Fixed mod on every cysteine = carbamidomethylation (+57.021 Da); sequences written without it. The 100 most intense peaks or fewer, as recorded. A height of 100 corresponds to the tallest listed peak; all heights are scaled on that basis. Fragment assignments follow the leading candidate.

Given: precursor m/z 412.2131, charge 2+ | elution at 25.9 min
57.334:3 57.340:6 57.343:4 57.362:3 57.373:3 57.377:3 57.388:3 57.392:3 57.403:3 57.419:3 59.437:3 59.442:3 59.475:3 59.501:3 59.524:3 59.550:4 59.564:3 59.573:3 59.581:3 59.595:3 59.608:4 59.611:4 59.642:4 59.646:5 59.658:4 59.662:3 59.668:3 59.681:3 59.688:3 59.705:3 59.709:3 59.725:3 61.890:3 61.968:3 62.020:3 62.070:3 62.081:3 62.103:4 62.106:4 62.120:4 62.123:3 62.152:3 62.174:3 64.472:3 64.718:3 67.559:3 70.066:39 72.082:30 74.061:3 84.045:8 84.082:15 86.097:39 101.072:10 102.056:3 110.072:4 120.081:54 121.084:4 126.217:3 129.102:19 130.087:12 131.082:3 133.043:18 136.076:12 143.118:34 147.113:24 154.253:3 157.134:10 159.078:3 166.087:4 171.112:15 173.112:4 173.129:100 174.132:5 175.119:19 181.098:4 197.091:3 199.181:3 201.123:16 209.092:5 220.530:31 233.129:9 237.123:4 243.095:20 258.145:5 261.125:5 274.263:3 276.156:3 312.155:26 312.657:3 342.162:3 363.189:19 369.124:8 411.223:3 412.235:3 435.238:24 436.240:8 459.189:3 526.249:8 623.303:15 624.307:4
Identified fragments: 173.129 [a(2)], 70.066 [immonium P], 72.082 [immonium V], 312.155 [y(5)++], 147.113 [y(1)], 363.189 [y(3)], 129.102 [y(1)-H2O], 201.123 [b(2)], 84.082 [immonium K-NH3], 623.303 [y(5)], 136.076 [immonium Y], 130.087 [y(1)-NH3], 526.249 [y(4)], 84.045 [immonium E-H2O], 174.132 [a(2) 13C], 258.145 [y(2)-H2O], 624.307 [y(5) 13C], 312.657 [y(5)++ 13C], 74.061 [a(1)], 102.056 [immonium E], 276.156 [y(2)]
Plausible peptides:
#1 TVPYSEK (prob. 0.98)
PTMs: none
Precursor mass error: -0.8 ppm
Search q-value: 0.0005
Protein's organism: Drosophila melanogaster
Order taken from the database: T1-V2

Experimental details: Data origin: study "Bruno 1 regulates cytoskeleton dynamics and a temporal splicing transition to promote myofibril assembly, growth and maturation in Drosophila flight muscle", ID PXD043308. Sample source (organism): Drosophila melanogaster. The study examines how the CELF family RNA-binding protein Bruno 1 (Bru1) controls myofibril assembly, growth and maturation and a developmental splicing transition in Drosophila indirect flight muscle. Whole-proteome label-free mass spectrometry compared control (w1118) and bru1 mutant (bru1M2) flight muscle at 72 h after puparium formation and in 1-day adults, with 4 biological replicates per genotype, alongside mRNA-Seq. Sample details: material: flight muscle. Digestion protease: trypsin. Peptides were fragmented with HCD and the spectra were recorded on Q Exactive HF.